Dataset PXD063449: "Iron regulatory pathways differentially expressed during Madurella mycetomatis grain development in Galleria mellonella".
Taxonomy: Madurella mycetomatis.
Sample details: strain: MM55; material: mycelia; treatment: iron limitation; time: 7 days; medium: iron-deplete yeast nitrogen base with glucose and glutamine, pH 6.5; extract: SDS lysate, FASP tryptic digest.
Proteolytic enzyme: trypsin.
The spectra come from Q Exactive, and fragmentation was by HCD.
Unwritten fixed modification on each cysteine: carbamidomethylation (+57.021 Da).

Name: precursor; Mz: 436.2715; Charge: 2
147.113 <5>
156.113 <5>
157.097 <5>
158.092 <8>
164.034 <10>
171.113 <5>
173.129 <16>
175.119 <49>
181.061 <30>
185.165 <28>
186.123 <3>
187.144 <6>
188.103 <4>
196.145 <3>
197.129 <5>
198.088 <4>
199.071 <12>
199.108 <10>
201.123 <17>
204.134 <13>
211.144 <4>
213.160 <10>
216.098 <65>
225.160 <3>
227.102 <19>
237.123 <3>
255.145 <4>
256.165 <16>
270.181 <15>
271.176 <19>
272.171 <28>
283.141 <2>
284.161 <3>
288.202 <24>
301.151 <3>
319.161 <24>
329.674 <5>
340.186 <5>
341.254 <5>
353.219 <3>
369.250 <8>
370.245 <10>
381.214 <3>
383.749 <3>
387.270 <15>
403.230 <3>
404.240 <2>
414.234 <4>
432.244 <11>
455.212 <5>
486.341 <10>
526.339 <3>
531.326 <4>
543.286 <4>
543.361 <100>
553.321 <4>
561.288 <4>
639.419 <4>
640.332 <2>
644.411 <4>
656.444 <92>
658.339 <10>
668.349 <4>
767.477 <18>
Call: SQIGVVLR (very high)
PTMs: none
Formula: C38H70N12O11
Calculated monoisotopic mass: 870.5287 Da
Explained intensity: 64%
Bond coverage: 6 of 7
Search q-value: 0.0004
Protein's organism: Madurella mycetomatis
Precursor neutral mass: 870.528 Da
Specificity: one end was not made by the enzyme
Stretches of unproven order: S1-Q2
Annotation: {"int. GV": 157.097, "y1-NH3+": 158.092, "int. IG": 171.113, "y1+": 175.119, "int. VL-CO": 185.165, "a2+": 188.103, "b2-H2O+": 198.088, "b2-NH3+": 199.071, "int. VL": 213.160, "b2+": 216.098, "int. GVV": 256.165, "int. IGV": 270.181, "y2-NH3+": 271.176, "y2+": 288.202, "int. IGVV": 369.250, "y3-NH3+": 370.245, "y3+": 387.270, "y4+": 486.341, "y5-NH3+": 526.339, "y5+": 543.361, "y6-NH3+": 639.419, "y6+": 656.444, "y7-NH3+": 767.477}